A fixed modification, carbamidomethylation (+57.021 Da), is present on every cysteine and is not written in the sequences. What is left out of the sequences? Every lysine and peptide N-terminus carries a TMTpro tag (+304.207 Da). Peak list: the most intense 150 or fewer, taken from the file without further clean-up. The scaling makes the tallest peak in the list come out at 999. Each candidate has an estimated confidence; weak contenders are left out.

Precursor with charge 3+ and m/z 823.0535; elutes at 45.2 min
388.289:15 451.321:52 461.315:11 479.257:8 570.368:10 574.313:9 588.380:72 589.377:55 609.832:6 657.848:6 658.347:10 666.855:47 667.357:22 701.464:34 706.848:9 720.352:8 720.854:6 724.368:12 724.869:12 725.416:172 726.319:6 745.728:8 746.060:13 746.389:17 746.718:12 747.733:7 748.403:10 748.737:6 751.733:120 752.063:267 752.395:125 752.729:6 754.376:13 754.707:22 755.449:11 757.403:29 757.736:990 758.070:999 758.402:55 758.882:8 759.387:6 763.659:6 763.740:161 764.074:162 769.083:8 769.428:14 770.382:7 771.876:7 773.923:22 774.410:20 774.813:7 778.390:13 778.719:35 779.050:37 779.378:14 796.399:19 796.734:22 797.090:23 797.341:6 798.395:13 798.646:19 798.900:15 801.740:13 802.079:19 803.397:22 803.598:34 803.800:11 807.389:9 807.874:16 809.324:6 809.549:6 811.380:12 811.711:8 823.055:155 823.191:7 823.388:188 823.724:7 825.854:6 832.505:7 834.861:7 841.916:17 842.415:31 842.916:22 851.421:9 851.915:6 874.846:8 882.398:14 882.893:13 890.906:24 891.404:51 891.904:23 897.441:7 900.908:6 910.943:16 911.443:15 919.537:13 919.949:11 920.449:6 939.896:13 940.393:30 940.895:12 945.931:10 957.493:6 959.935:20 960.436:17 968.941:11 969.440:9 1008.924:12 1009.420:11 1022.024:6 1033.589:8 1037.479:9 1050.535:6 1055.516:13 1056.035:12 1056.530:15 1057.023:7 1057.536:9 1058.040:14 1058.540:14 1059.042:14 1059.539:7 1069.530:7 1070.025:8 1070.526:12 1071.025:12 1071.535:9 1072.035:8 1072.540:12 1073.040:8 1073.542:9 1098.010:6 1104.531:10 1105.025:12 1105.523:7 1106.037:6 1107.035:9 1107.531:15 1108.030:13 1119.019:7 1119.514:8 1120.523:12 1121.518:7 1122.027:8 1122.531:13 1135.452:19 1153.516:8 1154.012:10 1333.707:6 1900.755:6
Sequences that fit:
1. RQPS(+79.97)S(+79.97)DNANNSMIHK, probability 0.99
Calculated monoisotopic mass: 2466.1373 Da
Error: +0.5 ppm
Bonds covered: 13 of 14
Observed mass: 2466.139 Da
Residues whose order the peaks leave open: P3-S4
Assignments: 451.32 is y1 +K, 588.38 is y2 +H, 701.46 is y3 +I, 832.51 is y4 +M, 919.54 is y5 +S, 1033.59 is y6 +N, 574.31 is y7++ +N, 609.83 is y8++ +A, 666.86 is y9++ +N, 724.37 is y10++ +D, 807.87 is y11++ +S(+79.97), 939.90 is y13++ +PS(+79.97), 461.32 is b1 +R, 1135.45 is b6, 774.81 is b10++, 940.39 is b13++ +SMI, 1008.92 is b14++ +H, 570.37 is y2-H2O, 657.85 is y9-H2O++, 658.35 is y9-NH3++, 758.88 is y11-H3PO4++, 890.91 is y13-H3PO4++, 755.45 is b4-H3PO4, 1037.48 is b6-H3PO4, 809.32 is b11-H2O++, 834.86 is b12-H3PO4++, 874.85 is b12-H2O++, 891.40 is b13-H3PO4++, 959.94 is b14-H3PO4++, 823.06 is prec+++, 667.36 is y9++ isotope, 724.87 is y10++ isotope, 759.39 is y11-H3PO4++ isotope, 823.39 is prec+++ isotope, 823.72 is prec+++ 2nd isotope, 891.90 is b13-H3PO4++ isotope, 940.90 is b13++ isotope, 960.44 is b14-H3PO4++ isotope, 1009.42 is b14++ isotope

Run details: Sample species: Plasmodium falciparum 3D7. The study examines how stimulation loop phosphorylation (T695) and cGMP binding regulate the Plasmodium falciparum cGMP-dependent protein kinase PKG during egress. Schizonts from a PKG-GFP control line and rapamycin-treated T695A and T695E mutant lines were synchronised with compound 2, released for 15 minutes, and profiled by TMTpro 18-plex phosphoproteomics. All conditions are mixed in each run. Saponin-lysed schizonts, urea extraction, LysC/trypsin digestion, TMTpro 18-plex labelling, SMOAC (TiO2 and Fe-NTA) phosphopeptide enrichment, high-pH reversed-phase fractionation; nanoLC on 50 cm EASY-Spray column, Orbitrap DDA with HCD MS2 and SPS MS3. Sample conditions: strain: 3D7; material: schizonts; treatment: compound 2 for 2 h then washout for 15 min; extract: phosphopeptides (SMOAC TiO2 and Fe-NTA), high pH reversed-phase fraction; tmt mix: PKG-GFP control, pkg T695A and pkg T695E lines (rapamycin treated), 3 biological x 2 technical replicates; fraction: 4. Digestion was done with trypsin. These are CID spectra acquired on Orbitrap Eclipse.